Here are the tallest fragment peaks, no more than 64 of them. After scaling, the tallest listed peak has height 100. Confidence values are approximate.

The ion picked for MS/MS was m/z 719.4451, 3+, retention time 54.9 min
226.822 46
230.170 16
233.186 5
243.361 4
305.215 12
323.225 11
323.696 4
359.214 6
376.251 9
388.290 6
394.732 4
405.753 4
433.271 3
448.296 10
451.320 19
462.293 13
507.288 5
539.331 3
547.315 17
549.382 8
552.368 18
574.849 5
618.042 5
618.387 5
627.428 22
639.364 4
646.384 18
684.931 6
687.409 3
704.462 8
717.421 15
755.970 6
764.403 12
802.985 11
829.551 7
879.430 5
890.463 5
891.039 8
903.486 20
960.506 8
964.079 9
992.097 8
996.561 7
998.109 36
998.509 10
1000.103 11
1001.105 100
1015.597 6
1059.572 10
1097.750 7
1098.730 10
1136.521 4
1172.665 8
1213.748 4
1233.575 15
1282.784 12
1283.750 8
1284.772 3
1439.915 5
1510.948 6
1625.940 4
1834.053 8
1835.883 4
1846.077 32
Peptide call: (+304.21)-AGNVAADGVIK(+304.21)TK(+304.21)
Confidence: almost certain
Alternative assignments: none
Modifications: a TMTpro tag on the N-terminus, a TMTpro tag on K11 and a TMTpro tag on K13
Chemical formula: C77[13C]21H169N19[15N]6O27
Calculated mass: 2155.3146 Da
Explained intensity: 33%
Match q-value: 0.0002
Precursor neutral mass: 2155.313 Da
Order not shown by the fragments: none
Ion assignments:
226.822 46 unassigned
230.170 16 unassigned
233.186 5 unassigned
243.361 4 unassigned
305.215 12 tag ion
323.225 11 unassigned
323.696 4 unassigned
359.214 6 unassigned
376.251 9 b1
388.290 6 unassigned
394.732 4 unassigned
405.753 4 unassigned
433.271 3 b2
448.296 10 unassigned
451.320 19 y1
462.293 13 unassigned
507.288 5 unassigned
539.331 3 unassigned
547.315 17 b3
549.382 8 y4 2+
552.368 18 y2
574.849 5 unassigned
618.042 5 unassigned
618.387 5 a4
627.428 22 y6 2+
639.364 4 unassigned
646.384 18 b4
684.931 6 y7 2+
687.409 3 unassigned
704.462 8 unassigned
717.421 15 b5
755.970 6 y9 2+
764.403 12 unassigned
802.985 11 b11 2+
829.551 7 unassigned
879.430 5 unassigned
890.463 5 unassigned
891.039 8 y12 2+
903.486 20 b7
960.506 8 b8
964.079 9 unassigned
992.097 8 unassigned
996.561 7 unassigned
998.109 36 unassigned
998.509 10 unassigned
1000.103 11 unassigned
1001.105 100 unassigned
1015.597 6 unassigned
1059.572 10 b9
1097.750 7 y4
1098.730 10 unassigned
1136.521 4 unassigned
1172.665 8 b10
1213.748 4 unassigned
1233.575 15 unassigned
1282.784 12 unassigned
1283.750 8 unassigned
1284.772 3 unassigned
1439.915 5 y8
1510.948 6 y9
1625.940 4 unassigned
1834.053 8 unassigned
1835.883 4 unassigned
1846.077 32 unassigned

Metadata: enzyme=trypsin. Acquired on Orbitrap Fusion Lumos.